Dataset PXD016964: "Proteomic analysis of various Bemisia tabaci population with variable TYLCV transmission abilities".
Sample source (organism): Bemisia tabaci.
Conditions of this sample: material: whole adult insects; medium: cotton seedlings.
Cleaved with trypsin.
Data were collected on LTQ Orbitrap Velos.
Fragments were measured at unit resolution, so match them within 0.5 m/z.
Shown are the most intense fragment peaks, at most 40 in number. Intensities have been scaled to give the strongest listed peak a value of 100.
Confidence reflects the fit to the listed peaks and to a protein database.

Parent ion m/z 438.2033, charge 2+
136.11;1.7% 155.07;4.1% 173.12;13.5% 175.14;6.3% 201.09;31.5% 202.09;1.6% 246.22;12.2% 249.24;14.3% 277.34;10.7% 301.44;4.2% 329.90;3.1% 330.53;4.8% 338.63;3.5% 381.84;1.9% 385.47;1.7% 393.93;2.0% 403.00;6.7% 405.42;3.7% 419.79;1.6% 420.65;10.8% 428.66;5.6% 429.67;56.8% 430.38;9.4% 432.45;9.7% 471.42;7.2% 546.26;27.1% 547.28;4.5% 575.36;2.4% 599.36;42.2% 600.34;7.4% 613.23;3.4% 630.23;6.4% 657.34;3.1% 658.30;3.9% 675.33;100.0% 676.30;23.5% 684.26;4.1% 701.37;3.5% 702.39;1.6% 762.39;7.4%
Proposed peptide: AEENWAR
Confidence in the match: very high, 99%
Modified residues: none | Elemental formula: C37H54N12O13 | Theoretical neutral mass: 874.3933 Da | Matched intensity: 66% | Cleavages seen: 5 of 6 | Species: Bemisia tabaci | Measured neutral mass: 874.392 Da
Assignments: 173.12 = a2 | 175.14 = y1 | 201.09 = b2 | 246.22 = y2 | 429.67 = p-18^2+ | 432.45 = y3 | 546.26 = y4 | 547.28 = y4 isotope | 613.23 = b5-17 | 630.23 = b5 | 657.34 = y5-18 | 658.30 = y5-17 | 675.33 = y5 | 676.30 = y5 isotope | 684.26 = b6-17 | 701.37 = b6 | 702.39 = b6 isotope